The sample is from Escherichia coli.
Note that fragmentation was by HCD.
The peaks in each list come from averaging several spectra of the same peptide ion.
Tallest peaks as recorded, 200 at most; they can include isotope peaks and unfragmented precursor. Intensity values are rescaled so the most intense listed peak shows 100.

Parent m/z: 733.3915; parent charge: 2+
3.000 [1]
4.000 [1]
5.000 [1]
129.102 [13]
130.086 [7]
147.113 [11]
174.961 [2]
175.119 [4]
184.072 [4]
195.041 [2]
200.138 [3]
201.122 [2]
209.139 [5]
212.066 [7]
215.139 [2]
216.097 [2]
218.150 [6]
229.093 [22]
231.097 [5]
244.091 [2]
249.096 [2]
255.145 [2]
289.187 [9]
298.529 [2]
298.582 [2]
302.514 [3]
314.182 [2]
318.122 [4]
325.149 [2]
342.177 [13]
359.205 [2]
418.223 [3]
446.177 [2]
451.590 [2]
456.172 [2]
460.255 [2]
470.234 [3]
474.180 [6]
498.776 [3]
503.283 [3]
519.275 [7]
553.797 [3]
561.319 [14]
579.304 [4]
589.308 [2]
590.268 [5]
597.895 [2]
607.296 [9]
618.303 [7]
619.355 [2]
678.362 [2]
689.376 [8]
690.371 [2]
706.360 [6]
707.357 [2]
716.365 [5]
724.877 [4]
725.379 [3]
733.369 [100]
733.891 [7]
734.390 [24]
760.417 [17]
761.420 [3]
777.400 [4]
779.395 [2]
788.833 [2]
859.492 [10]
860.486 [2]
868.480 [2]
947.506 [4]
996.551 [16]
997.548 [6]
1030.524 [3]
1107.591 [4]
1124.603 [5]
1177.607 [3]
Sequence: NNLQHVAGITEAAK
Confidence: 0.99
Modified residues: none; Formula: C62H104N20O21; Calculated mass: 1464.7685 Da; Backbone bonds with an ion: 11 of 13; Stretches of unproven order: G8-I9
Fragment ions:
- 229.093: b2
- 760.417: y8
- 996.551: y10
- 342.177: b3
- 129.102: y1-18
- 147.113: y1
- 859.492: y9
- 289.187: y3
- 607.296: b5
- 689.376: y7
- 130.086: y1-17
- 519.275: y5
- 212.066: b2-17
- 706.360: b6
- 218.150: y2
- 997.548: y10 13C
- 231.097: int TE
- 1124.603: y11
- 590.268: b5-17
- 777.400: b7
- 724.877: p-17^2
- 947.506: b9
- 1107.591: y11-17
- 579.304: a5
- 761.420: y8 13C
- 553.797: y11-18^2
- 470.234: b4
- 498.776: y10^2
- 725.379: p-17^2 13C
- 1030.524: b10-18
- 200.138: y2-18
- 418.223: y4
- 1177.607: b11
- 860.486: y9 13C
- 325.149: b3-17
- 678.362: a6
- 690.371: y7 13C
- 619.355: y12^2
- 314.182: a3
- 589.308: b11^2
- 707.357: b6 13C
- 201.122: y2-17
- 215.139: int IT